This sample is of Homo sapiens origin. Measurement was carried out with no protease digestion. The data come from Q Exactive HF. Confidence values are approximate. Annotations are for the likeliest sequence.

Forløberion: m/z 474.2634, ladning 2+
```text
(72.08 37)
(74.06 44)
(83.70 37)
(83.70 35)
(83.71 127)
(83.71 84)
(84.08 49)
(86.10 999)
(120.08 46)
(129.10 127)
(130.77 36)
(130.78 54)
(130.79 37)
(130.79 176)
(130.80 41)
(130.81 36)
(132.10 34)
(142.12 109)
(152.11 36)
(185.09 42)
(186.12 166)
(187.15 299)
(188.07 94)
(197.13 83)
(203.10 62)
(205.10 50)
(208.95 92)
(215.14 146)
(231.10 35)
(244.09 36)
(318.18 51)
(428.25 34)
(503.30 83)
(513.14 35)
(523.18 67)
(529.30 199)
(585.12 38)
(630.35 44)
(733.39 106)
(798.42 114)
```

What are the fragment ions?
205.10	y1
318.18	y2
503.30	y4
733.39	y6
215.14	b2
630.35	b6
197.13	b2-H2O
187.15	a2
185.09	internal-TT-H2O
186.12	internal-GK
203.10	internal-TT
231.10	internal-TE
428.25	internal-EGKL
74.06	immonium T
84.08	immonium K-NH3
86.10	immonium L/I

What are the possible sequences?
ITTEGKLW, 0.95

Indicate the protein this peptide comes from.
Protein RCC2 (RCC2, Q9P258), residues 165 to 172.